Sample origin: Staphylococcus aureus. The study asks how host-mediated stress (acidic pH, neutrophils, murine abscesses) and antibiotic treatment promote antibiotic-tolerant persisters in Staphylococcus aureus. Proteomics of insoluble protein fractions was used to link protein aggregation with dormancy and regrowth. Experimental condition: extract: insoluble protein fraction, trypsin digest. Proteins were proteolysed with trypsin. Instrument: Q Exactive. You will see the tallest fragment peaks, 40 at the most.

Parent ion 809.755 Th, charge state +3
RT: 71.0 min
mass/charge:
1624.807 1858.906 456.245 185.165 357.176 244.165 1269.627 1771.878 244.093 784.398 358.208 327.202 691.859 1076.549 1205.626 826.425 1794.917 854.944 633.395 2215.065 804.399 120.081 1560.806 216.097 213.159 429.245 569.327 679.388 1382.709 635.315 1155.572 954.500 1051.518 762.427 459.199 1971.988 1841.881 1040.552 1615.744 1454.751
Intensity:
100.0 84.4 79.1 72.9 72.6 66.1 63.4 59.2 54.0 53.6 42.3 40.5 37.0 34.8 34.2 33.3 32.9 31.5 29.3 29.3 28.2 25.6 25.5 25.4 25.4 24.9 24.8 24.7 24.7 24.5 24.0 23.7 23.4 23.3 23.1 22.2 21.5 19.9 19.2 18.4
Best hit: VINELSFGGGAINDTLM(ox)HLANPK
Reliability: confident
Modifications: oxidation on M17
Elemental formula: C106H171N29O34S
Share of listed intensity explained: 87%
Measured neutral mass: 2426.243 Da
Assignments: 244.17 = y2, 358.21 = y3, 429.25 = y4, 679.39 = y6, 826.43 = y7, 1040.55 = y9, 1155.57 = y10, 1269.63 = y11, 635.32 = y11++, 1382.71 = y12, 691.86 = y12++, 784.40 = y15++, 1624.81 = y16, 1771.88 = y17, 1858.91 = y18, 1971.99 = y19, 2215.07 = y21, 213.16 = b2, 327.20 = b3, 456.25 = b4, 569.33 = b5, 762.43 = y7-CH4SO, 1205.63 = y11-CH4SO, 1560.81 = y16-CH4SO, 804.40 = y16-NH3++, 1794.92 = y18-CH4SO, 1841.88 = y18-NH3, 185.17 = a2, 216.10 = NE-CO internal, 244.09 = NE internal, 357.18 = INE internal, 120.08 = Imm-F